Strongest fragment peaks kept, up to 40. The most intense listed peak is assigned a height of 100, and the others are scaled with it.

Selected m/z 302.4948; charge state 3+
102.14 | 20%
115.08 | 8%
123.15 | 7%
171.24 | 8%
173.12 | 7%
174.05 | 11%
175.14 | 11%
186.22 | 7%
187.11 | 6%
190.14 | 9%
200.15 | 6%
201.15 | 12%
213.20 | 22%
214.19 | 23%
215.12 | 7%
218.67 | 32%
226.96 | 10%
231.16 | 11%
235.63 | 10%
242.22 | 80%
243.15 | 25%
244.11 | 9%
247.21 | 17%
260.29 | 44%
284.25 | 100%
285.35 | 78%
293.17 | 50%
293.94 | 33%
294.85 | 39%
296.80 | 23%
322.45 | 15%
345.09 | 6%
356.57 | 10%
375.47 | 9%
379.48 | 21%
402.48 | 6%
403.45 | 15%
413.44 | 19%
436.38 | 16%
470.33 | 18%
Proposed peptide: [+28.0313]-GRGGGGGGFR, probability 0.90
Modified residues: dimethylation on the N-terminus | Precursor error: -0.2 ppm | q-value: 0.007 | Taxon: Homo sapiens | Observed mass: 904.463 Da | Residues whose order the peaks leave open: G1-R2, F9-R10
Annotated peaks:
| m/z | ion |
|---|---|
| 322.45 | y2 +FR |
| 379.48 | y3 +G |
| 436.38 | y4 +G |
| 247.21 | y5++ +G |
| 242.22 | b2 +[+28.0313]-GR |
| 413.44 | b5 +GGG |
| 470.33 | b6 +G |
| 226.96 | b6-H2O++ |
| 296.80 | p-H2O+++ |

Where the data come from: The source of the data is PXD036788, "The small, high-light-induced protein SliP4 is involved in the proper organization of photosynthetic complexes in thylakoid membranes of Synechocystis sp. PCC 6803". The biological source of the sample is Synechocystis sp. PCC 6803. The study characterises SliP4, a 37-amino-acid high-light-induced protein of Synechocystis sp. PCC 6803, and its association with photosystem I, photosystem II and NDH1 complexes. FLAG-tagged SliP4 and associated proteins were purified from wild-type, PSI-less and PSII-less backgrounds, separated by native and SDS gels, and gel bands or spots were identified by mass spectrometry. The protease used was trypsin. MS instrument: LTQ Orbitrap Velos. Low-resolution MS/MS; allow 0.5 m/z on fragment masses.